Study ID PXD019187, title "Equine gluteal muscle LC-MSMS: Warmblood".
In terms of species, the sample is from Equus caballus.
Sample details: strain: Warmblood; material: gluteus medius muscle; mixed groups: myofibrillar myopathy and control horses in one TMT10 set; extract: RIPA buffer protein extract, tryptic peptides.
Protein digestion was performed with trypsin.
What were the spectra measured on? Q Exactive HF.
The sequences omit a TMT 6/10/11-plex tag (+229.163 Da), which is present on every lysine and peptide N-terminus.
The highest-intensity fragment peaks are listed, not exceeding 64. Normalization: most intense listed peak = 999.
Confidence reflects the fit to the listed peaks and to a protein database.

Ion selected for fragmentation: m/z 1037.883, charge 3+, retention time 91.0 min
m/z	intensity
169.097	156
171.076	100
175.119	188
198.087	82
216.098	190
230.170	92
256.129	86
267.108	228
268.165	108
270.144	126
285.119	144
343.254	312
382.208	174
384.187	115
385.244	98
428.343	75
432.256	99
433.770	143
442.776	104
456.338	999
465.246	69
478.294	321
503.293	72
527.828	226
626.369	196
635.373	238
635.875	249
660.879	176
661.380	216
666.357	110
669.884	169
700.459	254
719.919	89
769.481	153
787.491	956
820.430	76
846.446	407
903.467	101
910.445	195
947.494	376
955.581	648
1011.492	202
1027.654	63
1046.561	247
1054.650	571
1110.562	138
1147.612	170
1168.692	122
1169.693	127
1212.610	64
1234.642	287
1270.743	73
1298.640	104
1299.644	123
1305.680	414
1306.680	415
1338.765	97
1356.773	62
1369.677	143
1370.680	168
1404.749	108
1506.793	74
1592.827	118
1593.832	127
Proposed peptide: LIPFSPAVNTSVSTVASTVTPM[Oxidation]YAGSLR
ID confidence: confident, 99%
Modifications: oxidation on M22; Calculated mass: 3110.6525 Da; Intensity explained: 73%; From protein: Supervillin (SVIL, A0A3Q2H421); Organism: Equus caballus
What each peak is: 456.338 b2 | 787.491 b5 | 955.581 b7 | 1054.650 b8 | 1306.680 y13-CH4SO isotope | 1305.680 y13-CH4SO | 846.446 y8-CH4SO | 947.494 y9-CH4SO | 343.254 b1 | 1234.642 y12-CH4SO | 700.459 b4 | 1046.561 y10-CH4SO | 1011.492 y9 | 910.445 y8 | 216.098 internal-NT | 175.119 y1 | 382.208 internal-PAVN | 1147.612 y11-CH4SO | 1370.680 y13 isotope | 169.097 internal-PA | 769.481 b5-H2O | 1369.677 y13 | 1110.562 y10 | 1169.693 b9 isotope | 1593.832 y16-CH4SO isotope | 1299.644 y12 isotope | 1168.692 b9 | 1592.827 y16-CH4SO | 666.357 y6 | 268.165 internal-PAV | 1404.749 y14-CH4SO | 1298.640 y12 | 432.256 y4 | 1338.765 b11-H2O | 230.170 cleaved tag | 256.129 internal-SPA | 198.087 internal-NT-H2O | 428.343 a2 | 503.293 y5 | 1356.773 b11